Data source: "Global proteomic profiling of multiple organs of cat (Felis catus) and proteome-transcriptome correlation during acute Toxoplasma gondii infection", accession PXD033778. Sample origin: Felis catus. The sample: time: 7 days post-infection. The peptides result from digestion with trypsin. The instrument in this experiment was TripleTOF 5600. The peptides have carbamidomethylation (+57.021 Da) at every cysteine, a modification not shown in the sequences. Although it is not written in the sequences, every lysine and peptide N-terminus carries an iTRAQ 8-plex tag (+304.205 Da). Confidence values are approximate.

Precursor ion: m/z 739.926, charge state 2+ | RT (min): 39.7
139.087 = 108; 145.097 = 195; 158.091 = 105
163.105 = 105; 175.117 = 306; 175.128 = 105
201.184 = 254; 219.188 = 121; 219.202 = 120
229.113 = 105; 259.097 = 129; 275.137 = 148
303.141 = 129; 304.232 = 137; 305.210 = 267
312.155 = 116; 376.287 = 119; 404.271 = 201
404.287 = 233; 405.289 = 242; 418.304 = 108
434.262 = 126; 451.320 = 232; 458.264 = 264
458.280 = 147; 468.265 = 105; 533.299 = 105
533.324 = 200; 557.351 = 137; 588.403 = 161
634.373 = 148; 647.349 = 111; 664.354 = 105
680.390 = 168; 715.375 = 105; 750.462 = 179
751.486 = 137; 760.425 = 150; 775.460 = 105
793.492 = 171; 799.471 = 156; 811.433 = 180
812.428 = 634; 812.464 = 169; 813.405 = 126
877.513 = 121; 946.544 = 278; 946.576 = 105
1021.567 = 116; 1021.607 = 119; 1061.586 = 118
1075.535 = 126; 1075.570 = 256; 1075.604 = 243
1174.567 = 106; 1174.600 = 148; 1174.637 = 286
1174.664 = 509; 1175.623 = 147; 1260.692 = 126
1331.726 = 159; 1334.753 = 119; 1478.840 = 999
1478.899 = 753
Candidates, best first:
#1 VEFLVEPVSR	99%
Modified residues: only the fixed ones | Intensity explained: 19% | Backbone bonds with an ion: 6 of 9 | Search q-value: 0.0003 | Taxon: Felis catus | Measured neutral mass: 1477.837 Da | Order not fixed by the main ion series: V5-E6, P7-S9
Assigned peaks: y1-NH3 (158.091); y1 (175.117); a1 (376.287); b1 (404.287); y4 (458.280); b2 (533.324); b3 (680.390); b4-H2O (775.460); b4 (793.492); y7 (799.471); y8 (946.544); b6 (1021.607); y9 (1075.570)